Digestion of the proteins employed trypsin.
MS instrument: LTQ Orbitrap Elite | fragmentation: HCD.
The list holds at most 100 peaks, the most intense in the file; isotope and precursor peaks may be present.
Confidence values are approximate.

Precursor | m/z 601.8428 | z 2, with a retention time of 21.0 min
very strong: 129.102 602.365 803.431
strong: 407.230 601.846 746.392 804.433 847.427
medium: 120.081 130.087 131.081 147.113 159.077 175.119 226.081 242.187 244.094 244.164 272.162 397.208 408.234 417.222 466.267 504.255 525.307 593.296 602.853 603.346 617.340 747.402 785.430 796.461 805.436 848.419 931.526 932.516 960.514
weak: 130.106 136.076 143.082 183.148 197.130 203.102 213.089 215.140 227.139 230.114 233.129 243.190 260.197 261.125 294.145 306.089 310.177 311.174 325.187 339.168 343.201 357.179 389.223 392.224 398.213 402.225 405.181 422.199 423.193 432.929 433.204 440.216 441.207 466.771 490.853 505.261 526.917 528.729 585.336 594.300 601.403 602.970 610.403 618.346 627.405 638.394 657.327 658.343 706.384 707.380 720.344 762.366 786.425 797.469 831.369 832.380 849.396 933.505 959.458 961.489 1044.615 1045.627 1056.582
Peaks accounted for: y1-H2O = 129.102; y1-NH3 = 130.087; y1-H2O isotope = 130.106; a2 = 131.081; imm Y = 136.076; y1 = 147.113; b2 = 159.077; a3 = 244.164; b3 = 272.162; y2 = 310.177; PIGE internal = 397.208; PIGE internal isotope = 398.213; y7 2+ = 402.225; y3 = 407.230; y3 isotope = 408.234; y8 2+ = 466.267; y8 2+ isotope = 466.771; y5 = 593.296; y5 isotope = 594.300; p 2+ = 601.846; b6 = 610.403; PIGEPY internal = 657.327; y6 = 706.384; y7-H2O = 785.430; b8 = 796.461; b8 isotope = 797.469; y7 = 803.431; y7 isotope = 804.433; y7 2nd isotope = 805.436; y8 = 931.526; y9 = 1044.615; y9 isotope = 1045.627; b10 = 1056.582
Peptide: SALKPIGEPYK [99%]
Mods: none
Chemical formula: C56H91N13O16
Error: +0.3 ppm
Backbone bonds with an ion: 8 of 10
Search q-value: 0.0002
Measured neutral mass: 1201.671 Da
Order taken from the database: S1-A2, G7-E8